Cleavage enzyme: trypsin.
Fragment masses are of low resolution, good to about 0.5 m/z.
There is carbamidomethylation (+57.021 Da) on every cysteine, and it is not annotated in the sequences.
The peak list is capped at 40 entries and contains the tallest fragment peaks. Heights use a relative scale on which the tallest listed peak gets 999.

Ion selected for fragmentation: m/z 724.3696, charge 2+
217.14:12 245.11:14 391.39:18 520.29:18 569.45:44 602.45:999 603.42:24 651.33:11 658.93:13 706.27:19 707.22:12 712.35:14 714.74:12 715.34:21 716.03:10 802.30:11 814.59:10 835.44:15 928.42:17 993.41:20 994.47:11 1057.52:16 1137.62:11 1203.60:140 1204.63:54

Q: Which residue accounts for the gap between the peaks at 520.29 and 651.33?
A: With a residue mass of 131.04, methionine (M) matches the gap of 131.04.

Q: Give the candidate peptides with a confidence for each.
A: MIPINDLMEPFK [99%]

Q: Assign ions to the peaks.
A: 520.29 = y4; 651.33 = y5; 993.41 = y8; 1203.60 = y10; 602.45 = y10++; 245.11 = b2; 569.45 = b5; 1057.52 = b9; 217.14 = a2; 715.34 = p-H2O++; 994.47 = y8 isotope; 1204.63 = y10 isotope

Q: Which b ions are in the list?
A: b2, b5 and b9.

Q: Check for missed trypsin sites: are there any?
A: There are none.